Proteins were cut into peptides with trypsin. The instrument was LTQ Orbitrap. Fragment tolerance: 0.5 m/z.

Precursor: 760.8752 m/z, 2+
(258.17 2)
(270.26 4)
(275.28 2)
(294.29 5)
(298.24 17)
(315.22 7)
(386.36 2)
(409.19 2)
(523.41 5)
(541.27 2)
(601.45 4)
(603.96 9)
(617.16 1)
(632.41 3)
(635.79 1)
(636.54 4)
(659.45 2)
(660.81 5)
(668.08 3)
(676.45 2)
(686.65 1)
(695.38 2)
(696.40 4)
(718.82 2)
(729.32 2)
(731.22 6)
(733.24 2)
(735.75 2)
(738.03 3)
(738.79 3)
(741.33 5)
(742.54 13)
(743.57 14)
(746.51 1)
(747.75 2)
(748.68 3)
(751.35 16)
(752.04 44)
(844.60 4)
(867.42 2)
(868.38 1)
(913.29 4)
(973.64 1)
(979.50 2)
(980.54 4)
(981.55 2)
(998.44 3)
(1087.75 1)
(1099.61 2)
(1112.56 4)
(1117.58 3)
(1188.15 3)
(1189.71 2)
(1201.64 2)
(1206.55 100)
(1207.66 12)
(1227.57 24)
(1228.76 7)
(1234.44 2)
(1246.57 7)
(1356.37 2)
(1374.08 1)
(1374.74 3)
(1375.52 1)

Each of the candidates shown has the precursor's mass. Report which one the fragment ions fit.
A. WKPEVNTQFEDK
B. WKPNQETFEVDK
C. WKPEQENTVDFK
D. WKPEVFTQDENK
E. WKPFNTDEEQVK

C, i.e. WKPEQENTVDFK. Matched fragment ions of the b and y series: 7 for A, 7 for B, 11 for C, 7 for D and 7 for E.

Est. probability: 99%
Identified fragments: [(294.29, "y2"), (409.19, "y3"), (980.54, "y8"), (1206.55, "y10"), (603.96, "y10^2"), (668.08, "y11^2"), (315.22, "b2"), (541.27, "b4"), (1112.56, "b9"), (1227.57, "b10"), (1374.74, "b11"), (298.24, "b2-NH3"), (523.41, "b4-H2O"), (752.04, "prec-H2O^2"), (981.55, "y8 isotope"), (1207.66, "y10 isotope"), (1228.76, "b10 isotope")]